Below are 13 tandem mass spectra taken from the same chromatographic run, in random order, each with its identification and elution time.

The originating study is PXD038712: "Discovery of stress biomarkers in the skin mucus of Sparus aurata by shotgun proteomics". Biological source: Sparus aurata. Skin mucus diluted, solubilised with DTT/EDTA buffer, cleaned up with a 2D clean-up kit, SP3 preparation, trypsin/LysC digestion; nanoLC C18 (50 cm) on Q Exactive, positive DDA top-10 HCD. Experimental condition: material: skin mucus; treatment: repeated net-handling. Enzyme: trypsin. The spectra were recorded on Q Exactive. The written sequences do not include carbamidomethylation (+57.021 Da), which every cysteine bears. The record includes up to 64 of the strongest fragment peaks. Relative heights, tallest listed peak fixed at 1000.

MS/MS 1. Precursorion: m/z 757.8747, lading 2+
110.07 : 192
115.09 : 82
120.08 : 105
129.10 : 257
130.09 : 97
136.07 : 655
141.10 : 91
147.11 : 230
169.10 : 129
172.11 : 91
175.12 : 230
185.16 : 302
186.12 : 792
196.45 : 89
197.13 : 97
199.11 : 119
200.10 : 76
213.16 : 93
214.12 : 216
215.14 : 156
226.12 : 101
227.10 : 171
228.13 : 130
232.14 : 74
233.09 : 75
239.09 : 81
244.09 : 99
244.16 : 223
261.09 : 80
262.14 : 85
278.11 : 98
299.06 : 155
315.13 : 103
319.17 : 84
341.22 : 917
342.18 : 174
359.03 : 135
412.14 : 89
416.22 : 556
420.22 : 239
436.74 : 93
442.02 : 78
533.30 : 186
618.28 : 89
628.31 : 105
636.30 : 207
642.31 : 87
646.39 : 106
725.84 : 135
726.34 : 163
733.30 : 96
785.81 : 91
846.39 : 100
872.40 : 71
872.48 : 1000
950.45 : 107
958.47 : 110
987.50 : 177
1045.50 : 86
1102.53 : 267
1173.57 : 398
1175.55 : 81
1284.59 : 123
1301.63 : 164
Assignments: y1 175.12 | y2 232.14 | y3 319.17 | y4 420.22 | y5 533.30 | y6 646.39 | y8 872.48 | y8^2+ 436.74 | y9 987.50 | y10 1102.53 | y11 1173.57 | y12 1301.63 | b2 214.12 | b3 342.18 | y12-17 1284.59 | y12-18^2+ 642.31 | a2 186.12 | internal QAD 315.13
Candidate: NVQADDPELLTSGR [99%]
Recorded at 63.5 min

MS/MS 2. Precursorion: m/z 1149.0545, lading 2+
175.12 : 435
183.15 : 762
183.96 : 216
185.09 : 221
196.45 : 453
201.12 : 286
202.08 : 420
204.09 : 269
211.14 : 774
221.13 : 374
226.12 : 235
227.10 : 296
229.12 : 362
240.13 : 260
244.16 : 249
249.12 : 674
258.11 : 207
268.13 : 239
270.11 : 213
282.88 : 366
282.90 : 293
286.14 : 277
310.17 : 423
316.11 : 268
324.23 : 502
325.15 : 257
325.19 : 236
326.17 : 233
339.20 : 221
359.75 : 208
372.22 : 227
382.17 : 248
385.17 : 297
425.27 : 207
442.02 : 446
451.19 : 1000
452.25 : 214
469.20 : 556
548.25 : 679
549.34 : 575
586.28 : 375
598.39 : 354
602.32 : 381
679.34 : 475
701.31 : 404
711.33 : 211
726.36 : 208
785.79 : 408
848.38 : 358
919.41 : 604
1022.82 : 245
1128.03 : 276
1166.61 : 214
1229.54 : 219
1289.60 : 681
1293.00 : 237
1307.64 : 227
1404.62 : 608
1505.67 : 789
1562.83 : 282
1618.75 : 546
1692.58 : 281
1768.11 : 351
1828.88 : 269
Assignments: y2 310.17 | y4 586.28 | y5 701.31 | y6 848.38 | y7 919.41 | y11 1289.60 | y12 1404.62 | y13 1505.67 | y14 1618.75 | y16 1828.88 | b3 268.13 | b4 325.15 | b5 382.17 | b6 469.20 | b8 679.34 | b14 1307.64 | b6-18 451.19 | b7-18 548.25 | a3 240.13 | internal GGS 202.08 | internal PLL 324.23 | internal PLLT 425.27
Candidate: [-17.0265]-QGVGGSPLLTDADLAAFDEFYK [99%]
Recorded at 151.8 min

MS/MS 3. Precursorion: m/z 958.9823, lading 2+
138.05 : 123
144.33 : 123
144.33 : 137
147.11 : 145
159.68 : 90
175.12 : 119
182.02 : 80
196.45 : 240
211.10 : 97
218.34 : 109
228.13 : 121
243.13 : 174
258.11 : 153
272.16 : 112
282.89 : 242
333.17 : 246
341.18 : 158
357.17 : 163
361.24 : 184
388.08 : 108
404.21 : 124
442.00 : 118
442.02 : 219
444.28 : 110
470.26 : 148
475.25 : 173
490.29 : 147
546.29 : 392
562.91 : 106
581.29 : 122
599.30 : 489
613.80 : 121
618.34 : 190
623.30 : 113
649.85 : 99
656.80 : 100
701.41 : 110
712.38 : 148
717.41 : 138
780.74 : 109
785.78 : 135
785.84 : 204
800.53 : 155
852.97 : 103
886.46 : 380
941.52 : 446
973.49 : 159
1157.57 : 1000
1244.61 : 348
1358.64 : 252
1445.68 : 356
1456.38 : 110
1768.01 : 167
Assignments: y1 147.11 | y3 333.17 | y4 404.21 | y5 475.25 | y6 546.29 | y10 886.46 | y11 973.49 | y13 1157.57 | y14 1244.61 | y15 1358.64 | y16 1445.68 | b3 272.16 | y14-18^2+ 613.80 | b4-18 341.18 | internal GVA 228.13 | internal AGE 258.11
Candidate: LASSLSNSPSSPSGVAAAGEK [99%]
Recorded at 47.1 min

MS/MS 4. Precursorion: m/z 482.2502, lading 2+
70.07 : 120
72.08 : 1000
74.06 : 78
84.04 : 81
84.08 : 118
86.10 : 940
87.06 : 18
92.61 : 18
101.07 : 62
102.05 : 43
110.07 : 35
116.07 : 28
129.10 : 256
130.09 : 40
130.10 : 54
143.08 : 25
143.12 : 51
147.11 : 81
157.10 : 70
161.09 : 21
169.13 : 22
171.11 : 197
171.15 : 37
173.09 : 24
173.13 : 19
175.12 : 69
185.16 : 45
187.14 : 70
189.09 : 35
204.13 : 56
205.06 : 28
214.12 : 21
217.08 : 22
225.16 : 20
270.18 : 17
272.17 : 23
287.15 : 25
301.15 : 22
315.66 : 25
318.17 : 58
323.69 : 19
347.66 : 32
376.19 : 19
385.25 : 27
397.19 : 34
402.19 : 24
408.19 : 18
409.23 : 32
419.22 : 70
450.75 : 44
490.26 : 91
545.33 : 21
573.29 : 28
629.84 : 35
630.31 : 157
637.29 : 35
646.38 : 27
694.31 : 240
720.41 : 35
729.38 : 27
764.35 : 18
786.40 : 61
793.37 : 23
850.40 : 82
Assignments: y1 147.11 | y2 204.13 | y3 318.17 | y4 419.22 | y5 490.26 | y6 637.29 | y7 694.31 | y7^2+ 347.66 | y8 793.37 | y8^2+ 397.19 | y9 850.40 | b2 171.11 | b3 270.18 | y1-18 129.10 | y1-17 130.09 | y3-17 301.15 | y4-17 402.19 | y6-64 573.29 | y7-64 630.31 | y7-64^2+ 315.66 | y8-64 729.38 | y9-64 786.40 | a2 143.12 | internal GV 157.10 | internal AT 173.09 | internal GM[+15.9949] 205.06 | internal GVG 214.12 | Imm-V 72.08 | Imm-T 74.06 | Imm-K-17 84.08 | Imm-L/I 86.10 | Imm-N 87.06
Candidate: LGVGM[+15.9949]ATNGK [99%]
Recorded at 22.9 min

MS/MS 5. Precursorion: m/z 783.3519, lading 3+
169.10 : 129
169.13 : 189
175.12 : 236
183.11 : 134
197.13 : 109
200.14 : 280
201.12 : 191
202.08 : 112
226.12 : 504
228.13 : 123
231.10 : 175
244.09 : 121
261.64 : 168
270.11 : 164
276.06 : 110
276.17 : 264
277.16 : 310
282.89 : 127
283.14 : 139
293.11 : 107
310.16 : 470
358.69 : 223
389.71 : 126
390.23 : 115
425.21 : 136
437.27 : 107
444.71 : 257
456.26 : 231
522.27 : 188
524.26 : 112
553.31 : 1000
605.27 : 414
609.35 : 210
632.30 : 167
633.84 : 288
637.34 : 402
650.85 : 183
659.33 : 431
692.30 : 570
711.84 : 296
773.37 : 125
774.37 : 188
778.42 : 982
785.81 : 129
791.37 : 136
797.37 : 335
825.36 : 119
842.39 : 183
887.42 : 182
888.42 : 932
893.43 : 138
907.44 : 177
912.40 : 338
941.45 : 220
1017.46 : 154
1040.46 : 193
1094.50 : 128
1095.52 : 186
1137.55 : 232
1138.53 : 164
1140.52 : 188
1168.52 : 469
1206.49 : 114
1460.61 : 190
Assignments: y5 605.27 | y6 692.30 | y7 791.37 | y8 888.42 | y8^2+ 444.71 | y9 1017.46 | b4 524.26 | b5 637.34 | b6 797.37 | b7 912.40 | b8 1040.46 | b9 1168.52 | b11 1460.61 | a5 609.35 | a9 1140.52
Candidate: RGFYICDQQYEPVSPNSCK [99%]
Recorded at 82.2 min

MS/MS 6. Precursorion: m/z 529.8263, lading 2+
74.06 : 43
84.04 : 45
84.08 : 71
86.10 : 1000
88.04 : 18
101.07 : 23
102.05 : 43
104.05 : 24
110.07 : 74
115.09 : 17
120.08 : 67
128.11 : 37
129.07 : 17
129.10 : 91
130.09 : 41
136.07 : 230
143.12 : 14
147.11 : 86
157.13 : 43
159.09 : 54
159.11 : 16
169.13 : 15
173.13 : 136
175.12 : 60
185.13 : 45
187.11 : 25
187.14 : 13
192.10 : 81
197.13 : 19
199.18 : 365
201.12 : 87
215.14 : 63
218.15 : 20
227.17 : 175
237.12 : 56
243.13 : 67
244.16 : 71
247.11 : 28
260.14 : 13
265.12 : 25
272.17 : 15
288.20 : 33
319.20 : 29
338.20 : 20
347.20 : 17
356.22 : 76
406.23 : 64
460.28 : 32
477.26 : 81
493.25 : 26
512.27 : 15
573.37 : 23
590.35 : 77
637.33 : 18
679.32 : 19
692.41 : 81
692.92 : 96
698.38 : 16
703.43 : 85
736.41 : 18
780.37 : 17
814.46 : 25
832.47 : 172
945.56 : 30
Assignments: y1 147.11 | y2 218.15 | y3 319.20 | y4 406.23 | y5 477.26 | y6 590.35 | y7 703.43 | y8 832.47 | y9 945.56 | b2 227.17 | b3 356.22 | y1-18 129.10 | y1-17 130.09 | y2-17 201.12 | y8-18 814.46 | b3-18 338.20 | a2 199.18 | internal LA-28 157.13 | internal LA 185.13 | internal LE-28 215.14 | internal LE 243.13 | Imm-T 74.06 | Imm-E-18 84.04 | Imm-K-17 84.08 | Imm-L/I 86.10 | Imm-E 102.05
Candidate: LLELLASTAK [99%]
Recorded at 95.1 min

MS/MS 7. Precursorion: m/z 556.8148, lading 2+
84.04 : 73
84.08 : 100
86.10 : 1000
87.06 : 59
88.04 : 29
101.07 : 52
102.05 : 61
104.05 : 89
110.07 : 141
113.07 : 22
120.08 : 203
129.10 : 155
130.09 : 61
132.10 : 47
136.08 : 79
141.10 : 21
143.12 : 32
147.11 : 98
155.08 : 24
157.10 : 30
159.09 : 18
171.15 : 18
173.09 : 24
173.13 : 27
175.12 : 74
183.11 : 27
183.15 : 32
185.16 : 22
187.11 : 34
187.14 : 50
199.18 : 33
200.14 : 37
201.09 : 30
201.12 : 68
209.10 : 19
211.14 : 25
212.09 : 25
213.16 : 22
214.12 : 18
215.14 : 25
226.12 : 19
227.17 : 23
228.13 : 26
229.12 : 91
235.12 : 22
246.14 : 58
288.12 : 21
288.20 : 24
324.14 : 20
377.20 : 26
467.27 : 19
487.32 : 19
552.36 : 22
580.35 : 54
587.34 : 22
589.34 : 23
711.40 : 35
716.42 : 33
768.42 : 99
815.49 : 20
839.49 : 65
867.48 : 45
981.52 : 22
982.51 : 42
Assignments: y1 132.10 | y2 246.14 | b4 467.27 | b5 580.35 | b6 711.40 | b7 768.42 | b8 867.48 | b9 981.52 | y2-18 228.13 | y2-17 229.12 | a5 552.36 | a8 839.49 | internal GV-28 129.10 | internal GV 157.10 | internal VN 214.12 | Imm-L/I 86.10 | Imm-N 87.06 | Imm-M 104.05
Candidate: RPVNIMGVNI [99%]
Recorded at 112.0 min

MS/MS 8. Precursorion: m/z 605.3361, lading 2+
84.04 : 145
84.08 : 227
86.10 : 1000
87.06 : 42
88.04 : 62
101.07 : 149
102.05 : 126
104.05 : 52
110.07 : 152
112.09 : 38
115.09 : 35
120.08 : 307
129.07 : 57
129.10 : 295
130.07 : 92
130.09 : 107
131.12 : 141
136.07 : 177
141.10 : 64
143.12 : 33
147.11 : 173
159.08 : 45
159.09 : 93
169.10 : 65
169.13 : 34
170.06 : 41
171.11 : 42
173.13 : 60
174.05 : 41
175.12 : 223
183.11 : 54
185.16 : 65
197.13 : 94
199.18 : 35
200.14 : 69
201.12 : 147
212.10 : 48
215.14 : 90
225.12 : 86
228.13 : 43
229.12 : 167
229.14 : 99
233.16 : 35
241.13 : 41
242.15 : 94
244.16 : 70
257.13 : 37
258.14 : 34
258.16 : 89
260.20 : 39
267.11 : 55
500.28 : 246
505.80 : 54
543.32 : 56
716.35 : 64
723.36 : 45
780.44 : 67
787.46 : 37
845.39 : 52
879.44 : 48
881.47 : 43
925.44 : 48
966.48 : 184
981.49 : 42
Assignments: y1 147.11 | y6 780.44 | y7 881.47 | b2 201.12 | b3 258.14 | b6 543.32 | y1-18 129.10 | y1-17 130.09 | b2-18 183.11 | a2 173.13 | internal LGA 242.15 | Imm-K-17 84.08 | Imm-L/I 86.10 | Imm-N 87.06 | Imm-R-17 112.09 | Imm-Y 136.07
Candidate: SLGATLRNSYK [90%]
Recorded at 83.4 min

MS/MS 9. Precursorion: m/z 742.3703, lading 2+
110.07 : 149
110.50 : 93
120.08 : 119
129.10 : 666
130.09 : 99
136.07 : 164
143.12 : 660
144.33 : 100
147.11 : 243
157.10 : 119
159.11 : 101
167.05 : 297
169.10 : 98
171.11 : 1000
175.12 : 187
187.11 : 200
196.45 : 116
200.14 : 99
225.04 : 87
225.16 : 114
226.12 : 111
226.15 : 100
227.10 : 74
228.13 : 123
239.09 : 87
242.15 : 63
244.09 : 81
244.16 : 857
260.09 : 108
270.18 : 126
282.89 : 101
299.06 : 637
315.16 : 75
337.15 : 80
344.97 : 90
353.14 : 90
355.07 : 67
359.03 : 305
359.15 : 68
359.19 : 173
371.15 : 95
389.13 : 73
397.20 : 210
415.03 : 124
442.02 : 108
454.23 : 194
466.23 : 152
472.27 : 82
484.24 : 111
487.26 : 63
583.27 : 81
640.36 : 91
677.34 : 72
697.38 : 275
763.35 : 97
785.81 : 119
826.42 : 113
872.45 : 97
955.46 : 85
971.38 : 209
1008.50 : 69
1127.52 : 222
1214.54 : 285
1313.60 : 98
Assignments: y1 147.11 | y2 244.16 | y3 359.19 | y4 472.27 | y6 640.36 | y7 697.38 | y8 826.42 | y9 955.46 | y11 1127.52 | y12 1214.54 | y13 1313.60 | b2 171.11 | b3 270.18 | y1-18 129.10 | y1-17 130.09 | y2-18 226.15 | a2 143.12 | internal GPA 226.12 | internal SGD 260.09 | internal VSGD 359.15 | internal SGDE 389.13 | internal PAID 397.20
Candidate: AVVSGDEEGPAIDPK [99%]
Recorded at 45.8 min

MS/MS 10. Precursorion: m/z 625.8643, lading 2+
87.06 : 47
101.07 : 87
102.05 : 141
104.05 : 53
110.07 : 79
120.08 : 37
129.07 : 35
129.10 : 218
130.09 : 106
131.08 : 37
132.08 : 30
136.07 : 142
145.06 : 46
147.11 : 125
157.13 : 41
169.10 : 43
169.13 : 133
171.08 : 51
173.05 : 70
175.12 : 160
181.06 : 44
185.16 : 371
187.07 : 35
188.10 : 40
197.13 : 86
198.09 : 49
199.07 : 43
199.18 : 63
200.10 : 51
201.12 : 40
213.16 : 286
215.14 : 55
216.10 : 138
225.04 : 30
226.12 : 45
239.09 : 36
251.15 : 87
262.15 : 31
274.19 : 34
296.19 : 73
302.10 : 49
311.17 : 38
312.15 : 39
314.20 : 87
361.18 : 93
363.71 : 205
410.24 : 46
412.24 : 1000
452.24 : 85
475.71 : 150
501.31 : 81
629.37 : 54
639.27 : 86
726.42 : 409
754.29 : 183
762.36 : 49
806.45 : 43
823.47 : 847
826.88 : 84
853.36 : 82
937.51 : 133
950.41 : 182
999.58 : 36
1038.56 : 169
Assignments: y1 175.12 | y2 274.19 | y5 501.31 | y6 629.37 | y7 726.42 | y7^2+ 363.71 | y8 823.47 | y8^2+ 412.24 | y9 937.51 | y10 1038.56 | b2 213.16 | b3 314.20 | y8-17 806.45 | b3-18 296.19 | b4-18 410.24 | a2 185.16 | internal GA 129.07 | internal TN-28 188.10 | internal LT-18 197.13 | internal TN-18 198.09 | internal LT 215.14 | internal TN 216.10 | internal PQ 226.12 | Imm-N 87.06 | Imm-Q 101.07
Candidate: VLTNPPQGAVVR [99%]
Recorded at 41.5 min

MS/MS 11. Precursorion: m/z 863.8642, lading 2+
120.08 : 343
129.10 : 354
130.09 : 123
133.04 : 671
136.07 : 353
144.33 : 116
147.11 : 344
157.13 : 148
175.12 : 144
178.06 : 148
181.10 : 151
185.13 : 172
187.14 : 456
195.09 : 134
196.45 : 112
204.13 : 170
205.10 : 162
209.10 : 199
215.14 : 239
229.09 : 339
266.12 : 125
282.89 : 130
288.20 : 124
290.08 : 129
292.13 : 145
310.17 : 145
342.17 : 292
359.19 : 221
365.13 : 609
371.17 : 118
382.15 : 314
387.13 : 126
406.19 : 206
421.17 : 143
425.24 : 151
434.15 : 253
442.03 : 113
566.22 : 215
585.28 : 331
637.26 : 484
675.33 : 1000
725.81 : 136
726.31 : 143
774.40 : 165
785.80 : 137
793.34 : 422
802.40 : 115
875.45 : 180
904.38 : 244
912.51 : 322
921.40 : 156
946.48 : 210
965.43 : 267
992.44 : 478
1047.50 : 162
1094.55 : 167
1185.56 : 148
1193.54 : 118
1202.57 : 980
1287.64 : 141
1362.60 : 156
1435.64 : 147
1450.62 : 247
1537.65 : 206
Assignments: y1 147.11 | y2 204.13 | y4 406.19 | y5 566.22 | y6 637.26 | y9 921.40 | y10 992.44 | y12 1202.57 | y13 1362.60 | b2 205.10 | b3 365.13 | y1-18 129.10 | y1-17 130.09 | y9-17 904.38 | y12-17 1185.56 | internal CPL 371.17 | Imm-F 120.08 | Imm-C(cam) 133.04
Candidate: FGCCPLAQGVACSDGK [90%]
Likely interfering peptide: YQEMQSSAGVAGDDLR (2+), giving y1 175.12 | y2 288.20 | b2 292.13 | b3 421.17 | y8 802.40 | y11 1047.50 | y14 1435.64
Recorded at 69.8 min

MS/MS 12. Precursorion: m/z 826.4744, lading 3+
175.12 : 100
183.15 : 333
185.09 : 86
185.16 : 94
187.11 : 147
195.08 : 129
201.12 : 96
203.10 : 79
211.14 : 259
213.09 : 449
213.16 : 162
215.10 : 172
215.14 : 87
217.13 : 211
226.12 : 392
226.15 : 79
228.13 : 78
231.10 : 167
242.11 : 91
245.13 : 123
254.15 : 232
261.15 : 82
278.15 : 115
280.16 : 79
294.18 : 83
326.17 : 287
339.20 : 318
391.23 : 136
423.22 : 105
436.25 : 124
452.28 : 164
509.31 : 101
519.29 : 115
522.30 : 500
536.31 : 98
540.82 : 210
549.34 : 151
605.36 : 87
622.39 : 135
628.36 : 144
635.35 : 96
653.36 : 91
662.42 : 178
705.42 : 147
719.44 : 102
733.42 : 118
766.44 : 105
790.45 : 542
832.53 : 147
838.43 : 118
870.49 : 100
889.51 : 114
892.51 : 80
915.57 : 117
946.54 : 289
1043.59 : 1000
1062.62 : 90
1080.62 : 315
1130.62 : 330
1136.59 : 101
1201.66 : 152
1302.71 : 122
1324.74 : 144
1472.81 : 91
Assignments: y2 278.15 | y3 391.23 | y5 605.36 | y7 733.42 | y8 790.45 | y9 889.51 | y10 946.54 | y11 1043.59 | y11^2+ 522.30 | y12 1130.62 | y13 1201.66 | y14 1302.71 | y16 1472.81 | b2 231.10 | b8 892.51 | b10 1062.62 | y5-18^2+ 294.18 | y9-18^2+ 436.25 | b2-18 213.09 | b3-18 326.17 | b4-18 423.22 | b5-18 536.31 | a2 203.10 | internal LP-28 183.15 | internal SP 185.09 | internal LP 211.14 | internal TL 215.14 | internal PQ 226.12 | internal SPG 242.11 | internal PGV 254.15 | internal LPQ 339.20 | internal LPQI 452.28 | internal PQILG 509.31 | internal PLPQI 549.34 | internal PQILGL 622.39 | internal PLPQIL 662.42
Candidate: ETLPLPQILGLTASPGVGGATILMK [99%]
Recorded at 148.2 min

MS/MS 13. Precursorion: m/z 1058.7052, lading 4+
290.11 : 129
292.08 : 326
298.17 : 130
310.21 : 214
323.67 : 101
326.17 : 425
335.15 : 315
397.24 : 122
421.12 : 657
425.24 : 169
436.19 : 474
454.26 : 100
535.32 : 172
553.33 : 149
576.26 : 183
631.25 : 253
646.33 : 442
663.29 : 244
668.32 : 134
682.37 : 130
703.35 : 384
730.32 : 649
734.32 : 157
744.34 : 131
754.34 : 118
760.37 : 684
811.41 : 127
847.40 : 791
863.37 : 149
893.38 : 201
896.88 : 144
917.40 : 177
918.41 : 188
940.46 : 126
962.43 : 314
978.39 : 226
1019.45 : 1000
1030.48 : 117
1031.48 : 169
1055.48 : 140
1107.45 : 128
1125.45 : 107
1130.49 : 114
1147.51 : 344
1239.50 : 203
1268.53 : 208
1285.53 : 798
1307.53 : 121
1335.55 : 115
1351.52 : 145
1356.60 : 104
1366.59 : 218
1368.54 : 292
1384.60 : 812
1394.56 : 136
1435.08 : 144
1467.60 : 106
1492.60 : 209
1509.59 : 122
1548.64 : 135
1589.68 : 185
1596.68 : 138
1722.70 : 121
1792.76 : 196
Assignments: y2 335.15 | y3 436.19 | y5 646.33 | y5^2+ 323.67 | y6 703.35 | y7 760.37 | y8 847.40 | y9 962.43 | y10 1019.45 | y11 1147.51 | y12 1307.53 | y13 1394.56 | y14 1509.59 | y17 1722.70 | y24^2+ 1268.53 | y29^2+ 1548.64 | b2 292.08 | b3 421.12 | b5 631.25 | b6 730.32 | b7 893.38 | y11-17 1130.49 | y34-17^2+ 1792.76 | internal PIV 310.21
Candidate: CMEPIVYGSVLDNSMFCAGHLQGGVDSCQGDSGGPLTCR [99%]
Recorded at 141.9 min